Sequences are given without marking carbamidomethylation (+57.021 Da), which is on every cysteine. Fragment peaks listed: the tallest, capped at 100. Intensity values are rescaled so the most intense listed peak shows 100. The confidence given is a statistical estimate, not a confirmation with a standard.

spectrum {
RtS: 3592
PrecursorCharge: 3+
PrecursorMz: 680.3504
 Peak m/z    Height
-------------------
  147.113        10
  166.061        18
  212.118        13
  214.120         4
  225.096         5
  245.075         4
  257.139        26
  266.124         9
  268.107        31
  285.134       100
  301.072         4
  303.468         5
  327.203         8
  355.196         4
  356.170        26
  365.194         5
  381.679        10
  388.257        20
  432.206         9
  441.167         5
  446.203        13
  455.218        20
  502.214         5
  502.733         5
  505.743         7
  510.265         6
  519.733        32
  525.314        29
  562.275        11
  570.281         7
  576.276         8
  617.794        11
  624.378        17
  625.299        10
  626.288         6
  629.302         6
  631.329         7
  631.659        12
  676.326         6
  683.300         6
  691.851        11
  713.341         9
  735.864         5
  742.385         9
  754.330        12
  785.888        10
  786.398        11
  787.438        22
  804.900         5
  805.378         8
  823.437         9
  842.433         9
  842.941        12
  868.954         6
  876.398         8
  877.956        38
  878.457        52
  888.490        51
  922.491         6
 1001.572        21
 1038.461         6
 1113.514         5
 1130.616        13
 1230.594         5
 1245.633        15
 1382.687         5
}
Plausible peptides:
- FHALTSHDEITYVHGALK: 99%
Modifications: none; Chemical formula: C93H139N25O27; Theoretical neutral mass: 2038.0272 Da; Precursor error: +1.1 ppm; Matched intensity: 69%; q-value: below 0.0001; Source protein: Fumarate hydratase class II (fumC, A0ABM5M0W0); Position in protein: 263-280; Stretches of unproven order: T5-S6, G15-L17
Peak assignments:
- 147.113: y(1)+
- 225.096: internal-SH
- 245.075: internal-DE
- 257.139: a(2)+
- 266.124: internal-HGA
- 285.134: b(2)+
- 356.170: b(3)+
- 365.194: internal-VHGA
- 388.257: y(4)+
- 446.203: b(8)-H2O++
- 455.218: b(8)++
- 519.733: b(9)++
- 525.314: y(5)+
- 576.276: b(10)++
- 617.794: b(11)-H2O++
- 624.378: y(6)+
- 631.329: y(17)+++
- 631.659: y(17)+++ iso1
- 691.851: y(12)++
- 785.888: y(14)++
- 787.438: y(7)+
- 842.433: y(15)++
- 842.941: y(15)++ iso1
- 868.954: y(16)-H2O++
- 877.956: y(16)++
- 878.457: y(16)++ iso1
- 888.490: y(8)+
- 1001.572: y(9)+
- 1038.461: b(9)+
- 1130.616: y(10)+
- 1245.633: y(11)+
- 1382.687: y(12)+

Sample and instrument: This sample is of Bacillus atrophaeus ATCC 9372 origin. Sample details: strain: ATCC 9372; material: spores; extract: SDS-PAGE single band, trypsin digest. Protein digestion was performed with trypsin. The instrument in this experiment was Q Exactive HF.